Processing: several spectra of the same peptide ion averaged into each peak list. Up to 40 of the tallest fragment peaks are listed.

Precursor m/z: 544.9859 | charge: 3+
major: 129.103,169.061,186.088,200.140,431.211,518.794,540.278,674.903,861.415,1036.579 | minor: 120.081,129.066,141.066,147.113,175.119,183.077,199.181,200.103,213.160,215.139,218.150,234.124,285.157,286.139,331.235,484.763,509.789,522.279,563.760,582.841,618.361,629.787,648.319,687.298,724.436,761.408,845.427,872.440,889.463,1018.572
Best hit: GQVLAKPGTIKPHTK(cm)
Confidence in the match: 0.90
Competing matches: -
Monoisotopic mass: 1631.9359 Da
Backbone bonds with an ion: 6 of 14
Order taken from the database: G1-Q2, P7-K11, P12-K15
Peak identities:
ion	m/z
y4	540.278
y9	1036.579
y9 2+	518.794
y10 2+	582.841
y11 2+	618.361
y12 2+	674.903
y13 2+	724.436
b2	186.088
b3	285.157
y9-H2O	1018.572
y9-H2O 2+	509.789
b2-NH3	169.061
internal AK	200.140
internal VL	213.160
internal TI	215.139

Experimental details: The biological source of the sample is Escherichia coli. Ion dissociation was performed by HCD.